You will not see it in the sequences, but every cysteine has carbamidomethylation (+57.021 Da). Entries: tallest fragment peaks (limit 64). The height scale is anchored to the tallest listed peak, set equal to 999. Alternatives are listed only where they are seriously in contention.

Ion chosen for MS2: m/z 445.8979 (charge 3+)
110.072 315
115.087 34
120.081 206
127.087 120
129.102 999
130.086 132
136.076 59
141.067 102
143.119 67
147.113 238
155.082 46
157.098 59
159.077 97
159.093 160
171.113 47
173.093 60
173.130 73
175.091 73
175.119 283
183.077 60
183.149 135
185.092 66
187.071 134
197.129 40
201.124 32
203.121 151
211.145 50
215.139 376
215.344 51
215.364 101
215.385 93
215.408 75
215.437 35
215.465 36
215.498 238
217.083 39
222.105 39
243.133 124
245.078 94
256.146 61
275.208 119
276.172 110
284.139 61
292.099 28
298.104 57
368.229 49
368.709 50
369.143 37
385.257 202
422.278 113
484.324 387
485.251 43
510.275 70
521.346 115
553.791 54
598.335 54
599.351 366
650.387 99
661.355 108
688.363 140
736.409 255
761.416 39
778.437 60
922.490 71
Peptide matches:
1. LEADEQEVFKK - 99%
Modifications: none
Calculated mass: 1334.6718 Da
Error: +0.1 ppm
Bond coverage: 7 of 10
Organism: Brachypodium distachyon
Measured neutral mass: 1334.672 Da
Fragment assignments: imm F at 120.081; y1-18 at 129.102; y1-17 at 130.086; y1 at 147.113; a2 at 215.139; b2 at 243.133; y2 at 275.208; y3 at 422.278; y4 at 521.346; y5 at 650.387; y6-17 at 761.416; y6 at 778.437

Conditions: The sample was sourced from Brachypodium distachyon. Enzyme used for proteolysis: trypsin. The data come from Q Exactive HF. Multiply charged fragments may be listed at their singly charged m/z, since the data were charge-deconvoluted.